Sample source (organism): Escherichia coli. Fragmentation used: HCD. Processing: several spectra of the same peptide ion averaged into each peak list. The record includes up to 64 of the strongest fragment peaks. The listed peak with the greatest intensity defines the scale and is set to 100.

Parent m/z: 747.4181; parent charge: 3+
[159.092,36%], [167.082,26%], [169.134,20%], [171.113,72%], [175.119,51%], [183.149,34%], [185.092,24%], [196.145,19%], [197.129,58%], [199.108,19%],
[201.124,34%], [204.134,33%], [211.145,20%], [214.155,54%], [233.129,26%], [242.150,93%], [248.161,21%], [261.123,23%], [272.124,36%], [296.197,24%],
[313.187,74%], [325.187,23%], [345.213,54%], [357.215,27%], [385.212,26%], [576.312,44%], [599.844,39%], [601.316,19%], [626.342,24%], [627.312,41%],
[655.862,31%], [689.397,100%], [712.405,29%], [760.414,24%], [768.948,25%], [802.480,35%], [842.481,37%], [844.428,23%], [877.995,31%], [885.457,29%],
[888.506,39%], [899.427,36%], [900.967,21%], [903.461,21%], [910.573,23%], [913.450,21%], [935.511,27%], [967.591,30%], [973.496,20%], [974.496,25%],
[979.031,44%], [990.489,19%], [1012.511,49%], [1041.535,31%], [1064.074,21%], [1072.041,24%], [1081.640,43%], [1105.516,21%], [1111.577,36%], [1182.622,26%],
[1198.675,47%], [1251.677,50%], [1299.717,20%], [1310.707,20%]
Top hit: LGLSDAFLIKENHIIASGSVR
Confidence: almost certain
Modified residues: none | Molecular formula: C100H166N28O30 | Calculated mass: 2239.2325 Da | Intensity explained: 27% | Backbone bonds with an ion: 14 of 20 | Source protein: Nicotinate-nucleotide pyrophosphorylase [carboxylating] (nadC, P30011) | Location: 177-197 | Protein's organism: Escherichia coli | Order not shown by the fragments: E11-H13, A16-V20
Marked peaks: y1 at 175.119, y6 at 576.312, y7 at 689.397, y8 at 802.480, y11 at 1182.622, y12 at 1310.707, y12(2+) at 655.862, y13(2+) at 712.405, y14(2+) at 768.948, y15(2+) at 842.481, y16(2+) at 877.995, y17(2+) at 935.511, y18(2+) at 979.031, y20(2+) at 1064.074, b2 at 171.113